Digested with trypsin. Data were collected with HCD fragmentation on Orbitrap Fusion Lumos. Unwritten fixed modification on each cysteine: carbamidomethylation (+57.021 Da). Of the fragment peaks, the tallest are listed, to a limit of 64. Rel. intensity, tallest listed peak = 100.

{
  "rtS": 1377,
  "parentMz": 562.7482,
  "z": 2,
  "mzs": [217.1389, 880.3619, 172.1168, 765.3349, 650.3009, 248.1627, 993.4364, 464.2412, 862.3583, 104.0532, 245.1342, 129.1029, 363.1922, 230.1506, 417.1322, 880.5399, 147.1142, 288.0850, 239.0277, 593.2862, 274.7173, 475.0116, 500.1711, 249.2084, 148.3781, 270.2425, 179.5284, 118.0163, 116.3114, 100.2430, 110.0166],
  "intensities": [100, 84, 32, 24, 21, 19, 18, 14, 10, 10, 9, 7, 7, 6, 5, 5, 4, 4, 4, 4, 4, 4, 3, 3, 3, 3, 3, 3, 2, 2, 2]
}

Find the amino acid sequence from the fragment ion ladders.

The precursor sits at m/z 562.7482 with charge 2+, so the neutral mass is 1123.482 Da.

From the C-terminus, the y series, with water plus one proton (19.018) as its origin:
y1 147.1142: +128.0964 = K
y2 248.1627: +101.0485 = T
y3 363.1922: +115.0295 = D
y4 464.2412: +101.0490 = T
y5 593.2862: +129.0450 = E
y6 650.3009: +57.0147 = G
y7 765.3349: +115.0340 = D
y8 880.3619: +115.0270 = D
y9 993.4364: +113.0745 = L/I
Gap from the last y ion to MH+: 131.05 = M

The matching peptide is MIDDGETDTK; 1123.470 Da is its calculated mass. These steps cannot tell L from I.

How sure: 0.99
Peak identities: Imm-M (104.0532), y1-H2O+ (129.1029), y1+ (147.1142), a2+ (217.1389), y2-H2O+ (230.1506), b2+ (245.1342), y2+ (248.1627), int(DDG) (288.0850), y3+ (363.1922), int(DDGE) (417.1322), y4+ (464.2412), y5+ (593.2862), y6+ (650.3009), y7+ (765.3349), y8-H2O+ (862.3583), y8+ (880.3619), y9+ (993.4364)